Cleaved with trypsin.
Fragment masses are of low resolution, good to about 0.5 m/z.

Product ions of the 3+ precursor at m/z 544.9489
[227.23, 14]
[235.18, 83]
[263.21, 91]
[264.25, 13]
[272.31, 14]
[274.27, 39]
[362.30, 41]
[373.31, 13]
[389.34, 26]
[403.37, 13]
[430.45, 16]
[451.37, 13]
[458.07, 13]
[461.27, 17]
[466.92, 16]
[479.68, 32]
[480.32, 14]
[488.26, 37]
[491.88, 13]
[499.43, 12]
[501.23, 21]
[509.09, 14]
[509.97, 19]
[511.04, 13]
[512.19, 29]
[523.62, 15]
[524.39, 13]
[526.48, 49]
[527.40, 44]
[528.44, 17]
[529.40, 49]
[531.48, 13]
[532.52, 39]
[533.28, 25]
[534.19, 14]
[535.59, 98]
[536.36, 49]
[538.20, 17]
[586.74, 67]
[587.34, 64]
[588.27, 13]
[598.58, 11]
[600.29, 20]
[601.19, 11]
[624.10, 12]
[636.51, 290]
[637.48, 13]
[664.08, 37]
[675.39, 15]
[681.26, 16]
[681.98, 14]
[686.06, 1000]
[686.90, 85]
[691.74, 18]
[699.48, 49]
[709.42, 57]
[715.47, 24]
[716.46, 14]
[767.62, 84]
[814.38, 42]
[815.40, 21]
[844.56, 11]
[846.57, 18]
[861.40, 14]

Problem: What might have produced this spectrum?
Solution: VYVVDVGTNEREPR (secure, 99%)

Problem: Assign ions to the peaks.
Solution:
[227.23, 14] ?
[235.18, 83] a2
[263.21, 91] b2
[264.25, 13] ?
[272.31, 14] ?
[274.27, 39] ?
[362.30, 41] b3
[373.31, 13] ?
[389.34, 26] ?
[403.37, 13] ?
[430.45, 16] ?
[451.37, 13] ?
[458.07, 13] ?
[461.27, 17] ?
[466.92, 16] ?
[479.68, 32] ?
[480.32, 14] ?
[488.26, 37] ?
[491.88, 13] ?
[499.43, 12] ?
[501.23, 21] ?
[509.09, 14] ?
[509.97, 19] ?
[511.04, 13] ?
[512.19, 29] ?
[523.62, 15] ?
[524.39, 13] ?
[526.48, 49] ?
[527.40, 44] ?
[528.44, 17] ?
[529.40, 49] y9++
[531.48, 13] ?
[532.52, 39] ?
[533.28, 25] ?
[534.19, 14] ?
[535.59, 98] ?
[536.36, 49] ?
[538.20, 17] ?
[586.74, 67] ?
[587.34, 64] ?
[588.27, 13] ?
[598.58, 11] ?
[600.29, 20] ?
[601.19, 11] ?
[624.10, 12] ?
[636.51, 290] y11++
[637.48, 13] ?
[664.08, 37] ?
[675.39, 15] ?
[681.26, 16] ?
[681.98, 14] ?
[686.06, 1000] y12++
[686.90, 85] ?
[691.74, 18] ?
[699.48, 49] ?
[709.42, 57] ?
[715.47, 24] ?
[716.46, 14] ?
[767.62, 84] y13++
[814.38, 42] ?
[815.40, 21] ?
[844.56, 11] ?
[846.57, 18] ?
[861.40, 14] ?

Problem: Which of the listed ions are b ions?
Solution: b2 and b3.

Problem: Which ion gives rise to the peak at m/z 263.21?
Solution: That's b2 at m/z 263.21, in other words the first 2 residues (VY), charge 1+.